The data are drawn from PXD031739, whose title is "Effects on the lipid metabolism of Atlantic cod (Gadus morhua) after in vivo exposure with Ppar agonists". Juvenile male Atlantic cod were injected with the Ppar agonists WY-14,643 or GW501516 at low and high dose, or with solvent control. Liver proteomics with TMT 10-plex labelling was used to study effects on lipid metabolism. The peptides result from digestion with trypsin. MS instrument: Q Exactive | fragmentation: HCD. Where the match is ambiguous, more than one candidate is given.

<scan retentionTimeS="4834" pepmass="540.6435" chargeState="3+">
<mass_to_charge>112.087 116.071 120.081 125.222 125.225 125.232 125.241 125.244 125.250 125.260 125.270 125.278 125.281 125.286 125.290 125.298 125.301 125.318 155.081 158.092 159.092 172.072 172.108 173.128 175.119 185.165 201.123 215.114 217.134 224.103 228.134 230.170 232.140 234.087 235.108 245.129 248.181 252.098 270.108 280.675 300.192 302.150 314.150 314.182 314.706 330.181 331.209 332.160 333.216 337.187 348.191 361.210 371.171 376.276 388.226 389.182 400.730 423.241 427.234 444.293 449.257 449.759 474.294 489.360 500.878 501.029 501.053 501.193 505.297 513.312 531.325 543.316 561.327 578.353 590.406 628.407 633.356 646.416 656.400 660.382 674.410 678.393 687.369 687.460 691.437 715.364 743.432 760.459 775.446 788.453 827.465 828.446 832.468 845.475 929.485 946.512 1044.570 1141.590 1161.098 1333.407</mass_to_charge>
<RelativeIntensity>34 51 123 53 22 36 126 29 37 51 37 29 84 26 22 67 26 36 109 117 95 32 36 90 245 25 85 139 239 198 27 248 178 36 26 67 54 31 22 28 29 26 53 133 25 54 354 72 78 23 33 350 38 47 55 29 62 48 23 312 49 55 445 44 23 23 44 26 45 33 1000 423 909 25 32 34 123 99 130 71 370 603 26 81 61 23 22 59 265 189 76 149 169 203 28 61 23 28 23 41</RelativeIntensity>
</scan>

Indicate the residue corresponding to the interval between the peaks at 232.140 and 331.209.
Gap 99.069: valine (V), residue mass 99.068.

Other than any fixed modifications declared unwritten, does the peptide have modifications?
Yes. To be listed: a TMT 6/10/11-plex tag on the N-terminus.

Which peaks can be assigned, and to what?
y1 +R 175.12, y2 +G 232.14, y3 +V 331.21, y4 +I 444.29, y5 +S 531.33, y6 +F 678.39, y7 +P 775.45, y7++ 388.23, y8 +G 832.47, y9 +N 946.51, b1 +[TMT6plex]-M 361.21, b2 +L 474.29, b3 +S 561.33, b4 +L 674.41, b5 +N 788.45, b6 +G 845.48, y1-NH3 158.09, y2-NH3 215.11, y3-NH3 314.18, y5-H2O 513.31, y6-H2O 660.38, y9-NH3 929.49, b3-H2O 543.32, b4-H2O 656.40, b6-H2O 827.47, b6-NH3 828.45, a1 333.22, a4 646.42, a5 760.46, GP internal 155.08, NG internal 172.07, LS-CO internal 173.13, LS internal 201.12, PF-CO internal 217.13, LN internal 228.13, FS internal 235.11, PF internal 245.13, SIV internal 300.19, GPF internal 302.15, PFS-H2O internal 314.15, FSI-H2O internal 330.18, PFS internal 332.16, FSI internal 348.19, GPFS internal 389.18, immonium R-NH3 112.09, immonium F 120.08, tag ion 230.17

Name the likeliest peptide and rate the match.
[TMT6plex]-MLSLNGPFSIVGR
Probability correct: 99%

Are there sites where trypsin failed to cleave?
Missed sites: 0.

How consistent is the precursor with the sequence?
The computed m/z is 540.6429; the error is therefore +1.2 ppm.

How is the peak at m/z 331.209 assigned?
m/z: 331.209 | Ion: y3 | Description: the last 3 residues (VGR), charge 1+